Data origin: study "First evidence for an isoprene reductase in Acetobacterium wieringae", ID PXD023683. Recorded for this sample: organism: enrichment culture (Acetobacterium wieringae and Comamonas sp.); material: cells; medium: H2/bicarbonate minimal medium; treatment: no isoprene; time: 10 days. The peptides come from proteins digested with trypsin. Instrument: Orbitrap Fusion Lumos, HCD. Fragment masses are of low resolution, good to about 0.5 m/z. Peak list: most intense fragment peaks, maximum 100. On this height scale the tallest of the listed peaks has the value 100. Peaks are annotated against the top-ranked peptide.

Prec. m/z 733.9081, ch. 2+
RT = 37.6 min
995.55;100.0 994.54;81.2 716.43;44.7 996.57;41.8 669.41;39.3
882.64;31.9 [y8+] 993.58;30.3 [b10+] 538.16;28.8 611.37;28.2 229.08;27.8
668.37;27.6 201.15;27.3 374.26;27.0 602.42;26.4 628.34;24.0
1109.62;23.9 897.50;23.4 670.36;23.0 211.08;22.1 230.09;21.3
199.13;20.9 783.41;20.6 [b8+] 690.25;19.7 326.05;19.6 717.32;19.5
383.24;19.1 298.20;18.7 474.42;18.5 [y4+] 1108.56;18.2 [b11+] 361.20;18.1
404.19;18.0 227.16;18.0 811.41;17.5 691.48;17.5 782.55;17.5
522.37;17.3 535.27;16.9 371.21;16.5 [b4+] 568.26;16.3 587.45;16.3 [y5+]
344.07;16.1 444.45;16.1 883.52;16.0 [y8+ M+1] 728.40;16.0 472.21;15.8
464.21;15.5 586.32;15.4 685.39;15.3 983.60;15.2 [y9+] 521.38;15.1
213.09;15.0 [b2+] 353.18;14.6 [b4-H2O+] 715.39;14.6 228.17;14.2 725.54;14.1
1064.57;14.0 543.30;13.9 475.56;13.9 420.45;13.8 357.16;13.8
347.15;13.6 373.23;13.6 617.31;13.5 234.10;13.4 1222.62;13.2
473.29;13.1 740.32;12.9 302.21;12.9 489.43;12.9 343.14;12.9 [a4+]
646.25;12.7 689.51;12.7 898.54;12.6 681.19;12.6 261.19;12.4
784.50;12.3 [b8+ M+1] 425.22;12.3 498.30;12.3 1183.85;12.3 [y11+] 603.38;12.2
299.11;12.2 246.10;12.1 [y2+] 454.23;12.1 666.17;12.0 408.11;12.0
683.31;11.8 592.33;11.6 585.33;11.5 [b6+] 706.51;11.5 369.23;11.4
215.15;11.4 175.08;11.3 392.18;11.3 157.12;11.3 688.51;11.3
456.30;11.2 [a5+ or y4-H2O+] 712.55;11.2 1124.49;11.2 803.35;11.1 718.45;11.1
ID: DPASLTPTPLDIVK (85%)
Molecular formula: C66H111N15O22 | Monoisotopic mass: 1465.8028 Da | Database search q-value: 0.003